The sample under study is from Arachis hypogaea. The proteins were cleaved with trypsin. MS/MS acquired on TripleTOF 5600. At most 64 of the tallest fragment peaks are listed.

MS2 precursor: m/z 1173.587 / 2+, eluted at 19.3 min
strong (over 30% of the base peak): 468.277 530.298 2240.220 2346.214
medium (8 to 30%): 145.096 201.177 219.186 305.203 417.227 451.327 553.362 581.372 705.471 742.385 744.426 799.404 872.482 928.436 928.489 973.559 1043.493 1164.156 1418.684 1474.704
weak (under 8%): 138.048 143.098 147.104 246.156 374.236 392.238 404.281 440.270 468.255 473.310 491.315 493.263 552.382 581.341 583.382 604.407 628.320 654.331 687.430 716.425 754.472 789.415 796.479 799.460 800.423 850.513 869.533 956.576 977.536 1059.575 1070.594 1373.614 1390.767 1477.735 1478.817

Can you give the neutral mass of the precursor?
The expression (m/z − 1.00728) × 2 evaluates to 2345.159 Da.

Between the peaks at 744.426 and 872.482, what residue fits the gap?
Spacing 128.056 -> glutamine (Q), residue mass 128.059.

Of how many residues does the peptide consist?
Number of residues: 18.

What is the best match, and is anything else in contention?
1. [iTRAQ8plex]-YIYQTSQDDEGPDLGNAR (confidence 0.99)

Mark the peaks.
m/z 246.156: y2
m/z 417.227: y4
m/z 468.277: b1
m/z 530.298: y5
m/z 553.362: a2
m/z 581.372: b2
m/z 716.425: a3
m/z 742.385: y7
m/z 744.426: b3
m/z 799.404: y8
m/z 872.482: b4
m/z 928.436: y9
m/z 1043.493: y10
m/z 1373.614: y13
m/z 1418.684: b9